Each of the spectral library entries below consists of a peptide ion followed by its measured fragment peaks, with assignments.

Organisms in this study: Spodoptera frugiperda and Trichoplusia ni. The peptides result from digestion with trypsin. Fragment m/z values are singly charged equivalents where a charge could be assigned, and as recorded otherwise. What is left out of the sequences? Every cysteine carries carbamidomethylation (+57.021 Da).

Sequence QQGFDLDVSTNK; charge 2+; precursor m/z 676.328
(110.072;12)
(120.081;100) (immonium F)
(128.082;24)
(129.066;50)
(129.102;84) (y1-H2O)
(130.086;24) (y1-NH3)
(136.076;25)
(143.118;9)
(146.092;39)
(147.113;37) (y1)
(175.119;19)
(177.102;40) (int(GF-CO))
(187.108;11) (int(VS))
(187.144;12)
(195.076;9)
(197.129;9)
(201.124;14) (int(DL-CO))
(205.097;13) (int(GF))
(209.092;9)
(211.119;20)
(212.103;19)
(214.082;10)
(222.087;12)
(223.071;14)
(226.119;33)
(229.117;12) (int(DL))
(239.114;37) (b2-H2O)
(240.098;74) (b2-NH3)
(242.077;9)
(244.129;21) (y2-NH3)
(257.124;15) (b2)
(260.088;13)
(261.156;59) (y2)
(263.105;15)
(297.119;62) (b3-NH3)
(320.124;35) (int(GFD))
(327.166;9)
(344.145;22) (int(DLD))
(362.203;38) (y3)
(396.188;9)
(399.166;26)
(416.193;19)
(432.209;9) (y4-NH3)
(443.208;10) (b4-H2O)
(444.186;10) (b4-NH3)
(449.235;79) (y4)
(484.324;11)
(485.326;18)
(542.188;12)
(548.305;43) (y5)
(558.230;25) (b5-H2O)
(559.217;19) (b5-NH3)
(640.378;9)
(663.330;41) (y6)
(671.310;11) (b6-H2O)
(776.415;29) (y7)
(786.340;54) (b7-H2O)
(819.403;9)
(885.410;12) (b8-H2O)
(891.441;41) (y8)
(954.429;11)
(1095.531;30) (y10)
(1316.614;11)
(1333.637;25)
ID confidence: secure, 99%

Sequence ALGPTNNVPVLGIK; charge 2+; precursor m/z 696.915
(110.071;28)
(120.081;67)
(127.087;22)
(129.102;40) (y1-H2O)
(130.086;26) (y1-NH3)
(136.076;21)
(141.102;43)
(147.113;46) (y1)
(155.081;18)
(157.133;34) (a2)
(169.097;38)
(169.133;8)
(171.113;15)
(173.128;8)
(175.119;13)
(181.097;10)
(185.128;18) (b2)
(197.128;12)
(199.107;22)
(199.180;8)
(201.124;9)
(215.139;10)
(217.133;27)
(227.102;22)
(235.106;19)
(238.118;9) (int(GPT-H2O))
(244.165;17)
(245.129;10)
(256.128;10) (int(GPT))
(263.102;10)
(267.116;48)
(317.218;32) (y3)
(326.170;10)
(355.198;9)
(360.154;43)
(367.234;15) (int(PVLG))
(426.182;11)
(430.302;25) (y4)
(431.192;14)
(456.216;7)
(458.245;22)
(473.238;8)
(480.317;9) (int(PVLGI))
(516.281;7)
(526.263;7) (int(PTNNV))
(555.262;9)
(558.289;13)
(566.257;8)
(572.286;21)
(626.422;100) (y6)
(672.373;8)
(701.323;19)
(725.490;19) (y7)
(802.419;8)
(839.534;16) (y8)
(848.393;29)
(902.492;10)
(953.576;20) (y9)
(961.478;16)
(1054.625;18) (y10)
(1076.503;26)
(1151.678;19) (y11)
(1223.577;23)
(1320.626;10)
ID confidence: secure, 99%